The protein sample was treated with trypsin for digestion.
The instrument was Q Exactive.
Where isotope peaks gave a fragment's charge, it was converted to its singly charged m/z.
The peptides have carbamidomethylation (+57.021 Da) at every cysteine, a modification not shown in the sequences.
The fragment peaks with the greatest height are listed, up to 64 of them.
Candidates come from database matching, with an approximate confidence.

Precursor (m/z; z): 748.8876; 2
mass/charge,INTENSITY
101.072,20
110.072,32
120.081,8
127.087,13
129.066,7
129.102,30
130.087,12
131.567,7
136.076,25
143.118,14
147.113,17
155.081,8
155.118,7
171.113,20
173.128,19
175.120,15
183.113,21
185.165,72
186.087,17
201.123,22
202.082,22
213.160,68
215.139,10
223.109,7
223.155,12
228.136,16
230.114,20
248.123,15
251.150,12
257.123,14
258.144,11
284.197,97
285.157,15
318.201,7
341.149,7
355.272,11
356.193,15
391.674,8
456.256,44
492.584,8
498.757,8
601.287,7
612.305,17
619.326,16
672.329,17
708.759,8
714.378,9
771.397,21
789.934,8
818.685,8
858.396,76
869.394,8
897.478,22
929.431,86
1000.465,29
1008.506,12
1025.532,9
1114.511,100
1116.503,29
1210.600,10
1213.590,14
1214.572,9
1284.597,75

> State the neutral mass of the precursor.
Result 1495.761 Da; calc: (m/z − 1.00728) × 2.

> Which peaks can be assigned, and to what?
175.120: y1+ +R | 456.256: y4+ +PSP | 672.329: y6+ +SE | 858.396: y8+ +GE | 929.431: y9+ +A | 1000.465: y10+ +A | 1114.511: y11+ +N | 1213.590: y12+ +V | 213.160: b2+ +IV | 284.197: b3+ +A | 185.165: a2+ | 101.072: AG-CO internal | 129.066: AG internal | 143.118: VA-CO internal | 171.113: VA internal | 186.087: NA internal | 257.123: NAA internal | 285.157: AVN internal | 356.193: AVNA internal

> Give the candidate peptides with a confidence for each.
IVAVNAAGESEPSPR, 99%

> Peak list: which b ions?
b2 and b3.